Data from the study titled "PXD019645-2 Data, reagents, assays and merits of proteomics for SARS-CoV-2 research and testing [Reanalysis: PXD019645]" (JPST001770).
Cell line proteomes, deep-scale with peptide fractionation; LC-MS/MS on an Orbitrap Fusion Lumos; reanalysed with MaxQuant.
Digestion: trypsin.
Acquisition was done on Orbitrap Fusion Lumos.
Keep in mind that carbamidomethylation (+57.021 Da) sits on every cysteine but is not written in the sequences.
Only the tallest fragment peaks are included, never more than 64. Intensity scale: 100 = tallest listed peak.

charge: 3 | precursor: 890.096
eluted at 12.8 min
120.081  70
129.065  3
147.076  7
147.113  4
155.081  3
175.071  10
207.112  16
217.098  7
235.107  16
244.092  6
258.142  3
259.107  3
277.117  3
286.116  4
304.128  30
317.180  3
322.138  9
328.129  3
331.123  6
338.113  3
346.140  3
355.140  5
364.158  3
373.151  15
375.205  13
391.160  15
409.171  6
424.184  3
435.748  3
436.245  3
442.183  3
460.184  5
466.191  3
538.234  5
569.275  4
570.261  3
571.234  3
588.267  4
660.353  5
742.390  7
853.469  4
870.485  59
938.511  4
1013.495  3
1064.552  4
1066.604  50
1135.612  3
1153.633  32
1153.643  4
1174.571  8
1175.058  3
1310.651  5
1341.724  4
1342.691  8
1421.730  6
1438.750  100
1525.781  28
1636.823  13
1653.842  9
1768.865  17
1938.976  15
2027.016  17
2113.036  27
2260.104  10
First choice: SSFSFSSGIDQSPGMSPVPLREPMK
Confidence in the match: confident
Modified residues: none
Elemental formula: C116H182N30O38S2
Calculated monoisotopic mass: 2667.2673 Da
Explained intensity: 78%
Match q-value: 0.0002
Peak annotations: y13 1438.750; immonium F 120.081; y7 870.485; y9 1066.604; b3-18 304.128; y14 1525.781; y20 2113.036; y16 1768.865; int. SF 235.107; int. SF-28 207.112; int. SPGM 373.151; y18 1938.976; b4-18 391.160; y3 375.205; y15-17 1636.823; b2 175.071; y21 2260.104; y15 1653.842; b3 322.138; int. SF-18 217.098; a2 147.076; int. DQ 244.092; int. DQS 331.123; b4 409.171; y13-17 1421.730; y5 660.353; b5-18 538.234; y10 1153.643; int. PGMSPV 569.275; y1 147.113; y7^2+ 435.748; int. PG 155.081; int. SGI 258.142